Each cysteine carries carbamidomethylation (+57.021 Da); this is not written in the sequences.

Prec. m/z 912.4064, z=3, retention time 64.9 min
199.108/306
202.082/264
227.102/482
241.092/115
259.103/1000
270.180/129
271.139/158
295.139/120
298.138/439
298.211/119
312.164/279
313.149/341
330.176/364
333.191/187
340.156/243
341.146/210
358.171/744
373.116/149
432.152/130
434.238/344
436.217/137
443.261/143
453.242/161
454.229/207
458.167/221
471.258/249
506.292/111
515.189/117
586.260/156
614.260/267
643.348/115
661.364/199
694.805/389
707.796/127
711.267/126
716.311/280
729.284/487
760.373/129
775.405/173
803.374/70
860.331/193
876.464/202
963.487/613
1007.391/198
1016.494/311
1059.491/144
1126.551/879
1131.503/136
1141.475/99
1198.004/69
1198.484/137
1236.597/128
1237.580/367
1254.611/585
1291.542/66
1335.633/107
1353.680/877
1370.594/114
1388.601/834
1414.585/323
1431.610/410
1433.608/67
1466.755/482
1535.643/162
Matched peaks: nothing assigned
Likeliest peptide: not identified
Measured neutral mass: 2734.197 Da

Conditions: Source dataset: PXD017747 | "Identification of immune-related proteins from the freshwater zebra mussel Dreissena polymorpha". The analysed material came from Dreissena polymorpha. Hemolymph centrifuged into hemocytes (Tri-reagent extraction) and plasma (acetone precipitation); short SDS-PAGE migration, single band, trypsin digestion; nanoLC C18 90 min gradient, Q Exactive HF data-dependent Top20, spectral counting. Proteolysis was carried out with trypsin. MS used: Q Exactive HF.